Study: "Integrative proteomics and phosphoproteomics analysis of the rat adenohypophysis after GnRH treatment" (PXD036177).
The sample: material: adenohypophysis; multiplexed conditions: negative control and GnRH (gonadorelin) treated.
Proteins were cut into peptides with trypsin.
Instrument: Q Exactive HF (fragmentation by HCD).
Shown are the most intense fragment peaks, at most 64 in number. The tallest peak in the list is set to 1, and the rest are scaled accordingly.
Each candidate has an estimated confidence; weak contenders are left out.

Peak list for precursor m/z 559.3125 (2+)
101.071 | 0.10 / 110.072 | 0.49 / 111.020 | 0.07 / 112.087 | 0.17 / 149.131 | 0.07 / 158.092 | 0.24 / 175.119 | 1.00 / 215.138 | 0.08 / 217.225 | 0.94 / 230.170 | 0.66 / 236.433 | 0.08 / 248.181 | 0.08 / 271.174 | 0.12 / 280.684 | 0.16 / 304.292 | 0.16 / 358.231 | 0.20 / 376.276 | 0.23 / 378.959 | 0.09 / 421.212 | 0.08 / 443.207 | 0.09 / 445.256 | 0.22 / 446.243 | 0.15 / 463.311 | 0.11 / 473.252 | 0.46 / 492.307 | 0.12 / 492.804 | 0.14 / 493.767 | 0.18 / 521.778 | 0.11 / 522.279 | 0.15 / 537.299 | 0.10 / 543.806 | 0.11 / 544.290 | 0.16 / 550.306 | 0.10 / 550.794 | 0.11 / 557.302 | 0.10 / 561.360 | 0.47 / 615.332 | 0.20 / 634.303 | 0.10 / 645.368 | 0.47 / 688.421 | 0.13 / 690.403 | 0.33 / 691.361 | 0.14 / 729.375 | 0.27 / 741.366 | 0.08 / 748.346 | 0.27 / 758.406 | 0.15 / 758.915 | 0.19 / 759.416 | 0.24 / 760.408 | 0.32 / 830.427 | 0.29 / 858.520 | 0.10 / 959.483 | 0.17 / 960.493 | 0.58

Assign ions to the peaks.
175.119 y1 +R, 645.368 y6, 760.408 y7 +D, 358.231 b1 +(tmt)-Q, 473.252 b2 +D, 544.290 b3 +A, 615.332 b4 +A, 729.375 b5 +N, 830.427 b6 +T, 158.092 y1-NH3, 271.174 y2-NH3, 557.302 y5-NH3, 445.256 a2, 550.306 precursor-H2O++, 550.794 precursor-NH3++, 101.071 imm Q, 112.087 imm R-NH3, 230.170 whole tag

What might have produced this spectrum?
1. (tmt)-QDAANTLR (secure)

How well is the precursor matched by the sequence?
Expected m/z 559.3118; deviation +1.3 ppm.

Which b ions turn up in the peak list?
b1, b2, b3, b4, b5 and b6.

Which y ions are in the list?
y1, y6 and y7.

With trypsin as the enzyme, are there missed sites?
Missed sites: 0.